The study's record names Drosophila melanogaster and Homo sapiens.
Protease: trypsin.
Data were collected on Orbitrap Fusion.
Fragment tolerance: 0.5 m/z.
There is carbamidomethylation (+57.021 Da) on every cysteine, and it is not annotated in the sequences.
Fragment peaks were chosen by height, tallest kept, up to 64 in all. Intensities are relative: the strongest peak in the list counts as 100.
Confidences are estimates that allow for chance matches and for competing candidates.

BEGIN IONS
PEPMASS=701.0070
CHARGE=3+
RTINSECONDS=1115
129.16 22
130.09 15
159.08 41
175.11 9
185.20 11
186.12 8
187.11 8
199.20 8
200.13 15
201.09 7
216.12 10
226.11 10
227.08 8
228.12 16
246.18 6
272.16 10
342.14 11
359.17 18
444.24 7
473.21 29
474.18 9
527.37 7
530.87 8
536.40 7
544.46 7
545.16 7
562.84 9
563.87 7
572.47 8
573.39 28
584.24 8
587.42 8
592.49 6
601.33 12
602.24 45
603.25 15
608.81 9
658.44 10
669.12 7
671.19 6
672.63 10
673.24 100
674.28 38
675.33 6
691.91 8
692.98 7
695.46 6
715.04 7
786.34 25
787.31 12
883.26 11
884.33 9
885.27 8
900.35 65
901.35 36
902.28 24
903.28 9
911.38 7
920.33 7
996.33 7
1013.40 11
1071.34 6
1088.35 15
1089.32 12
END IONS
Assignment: SKNQNNSEWINIAENPSR
Est. probability: 99%
Lower-ranked matches: n/a
Elemental formula: C87H137N29O32 | Calculated monoisotopic mass: 2099.9984 Da | Explained intensity: 61% | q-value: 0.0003 | Protein: Coilin (coil, A1Z7A8) | Protein positions: 121-138 | Organism: Drosophila melanogaster
Interpreted peaks:
  159.08 immonium W
  175.11 y1
  216.12 b2
  342.14 y3-NH3
  359.17 y3
  473.21 y4
  474.18 y4 13C
  545.16 b9 2+
  584.24 y5-H2O
  601.33 b10 2+
  602.24 y5
  603.25 y5 13C
  658.44 b11 2+
  673.24 y6
  674.28 y6 13C
  715.04 b12 2+
  786.34 y7
  787.31 y7 13C
  883.26 y8-NH3
  900.35 y8
  901.35 y8 13C
  911.38 b16-H2O 2+
  920.33 b16 2+
  1013.40 y9
  1071.34 b9-NH3
  1088.35 b9
  1089.32 b9 13C